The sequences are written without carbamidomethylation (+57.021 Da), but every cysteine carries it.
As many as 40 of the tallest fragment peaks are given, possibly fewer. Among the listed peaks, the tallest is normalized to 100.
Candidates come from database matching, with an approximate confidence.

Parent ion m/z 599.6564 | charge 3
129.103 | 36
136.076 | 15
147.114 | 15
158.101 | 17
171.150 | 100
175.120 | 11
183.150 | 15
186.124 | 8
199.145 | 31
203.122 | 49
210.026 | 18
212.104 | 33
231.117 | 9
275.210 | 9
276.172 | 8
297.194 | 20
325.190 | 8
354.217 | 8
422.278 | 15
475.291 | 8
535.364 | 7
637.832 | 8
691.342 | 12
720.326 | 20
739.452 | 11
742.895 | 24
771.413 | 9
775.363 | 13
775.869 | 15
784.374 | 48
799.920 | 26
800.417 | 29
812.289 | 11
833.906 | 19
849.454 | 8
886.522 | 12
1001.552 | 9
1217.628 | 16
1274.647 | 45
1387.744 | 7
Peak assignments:
ion	m/z
a2	171.15
y11	1274.65
y1-H2O	129.10
int(GGP)	212.10
b2	199.15
y15 2+ iso1	800.42
y15 2+	799.92
y13 2+	742.90
y10	1217.63
y1	147.11
y3	422.28
y7	886.52
y6	739.45
y8	1001.55
y14 2+	771.41
y2	275.21
int(FK)	276.17
y16 2+	849.45
y11 2+	637.83
int(GGPL)	325.19
y12	1387.74
y4	535.36
Ranking: {"VVGGPLGSEDFGFIFKK": "99%"}
Theoretical neutral mass: 1795.9509 Da | Explained intensity: 60% | Measured neutral mass: 1795.947 Da

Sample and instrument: For digestion, trypsin was used. These spectra were measured on Q Exactive.